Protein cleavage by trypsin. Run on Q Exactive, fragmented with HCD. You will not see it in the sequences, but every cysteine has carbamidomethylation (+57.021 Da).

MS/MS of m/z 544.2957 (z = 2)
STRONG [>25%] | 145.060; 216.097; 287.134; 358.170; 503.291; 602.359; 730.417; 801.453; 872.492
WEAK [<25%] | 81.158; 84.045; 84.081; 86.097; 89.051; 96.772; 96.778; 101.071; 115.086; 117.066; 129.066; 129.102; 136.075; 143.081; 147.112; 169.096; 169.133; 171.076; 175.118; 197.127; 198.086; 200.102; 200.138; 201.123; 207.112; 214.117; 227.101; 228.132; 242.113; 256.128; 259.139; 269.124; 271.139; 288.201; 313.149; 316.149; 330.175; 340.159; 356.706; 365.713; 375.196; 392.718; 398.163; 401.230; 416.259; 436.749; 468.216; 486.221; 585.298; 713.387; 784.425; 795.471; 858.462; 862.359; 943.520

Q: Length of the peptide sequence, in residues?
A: Peptide length = 11 residues.

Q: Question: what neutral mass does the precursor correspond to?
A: Result 1086.577 Da; calc: (m/z − 1.00728) × 2.

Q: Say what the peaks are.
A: 175.118 [y1 +R], 288.201 [y2 +L], 416.259 [y3 +Q], 503.291 [y4 +S], 602.359 [y5 +V], 730.417 [y6 +Q], 365.713 [y6++], 801.453 [y7 +A], 401.230 [y7++], 872.492 [y8 +A], 436.749 [y8++], 943.520 [y9 +A], 145.060 [b2 +SG], 216.097 [b3 +A], 287.134 [b4 +A], 358.170 [b5 +A], 585.298 [b7 +QV], 713.387 [y6-NH3], 356.706 [y6-H2O++], 784.425 [y7-NH3], 392.718 [y7-NH3++], 198.086 [b3-H2O], 269.124 [b4-H2O], 340.159 [b5-H2O], 468.216 [b6-H2O], 117.066 [a2], 259.139 [a4], 330.175 [a5], 115.086 [internal-AA-CO], 129.066 [internal-GA], 143.081 [internal-AA], 200.102 [internal-AQ], 200.138 [internal-QV-CO], 214.117 [internal-AAA], 228.132 [internal-QV], 271.139 [internal-AAQ], 84.045 [imm. Q-NH3], 86.097 [imm. L/I], 101.071 [imm. Q]

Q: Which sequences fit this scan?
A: SGAAAQVSQLR, very strong

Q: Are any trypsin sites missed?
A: Missed cleavages: none.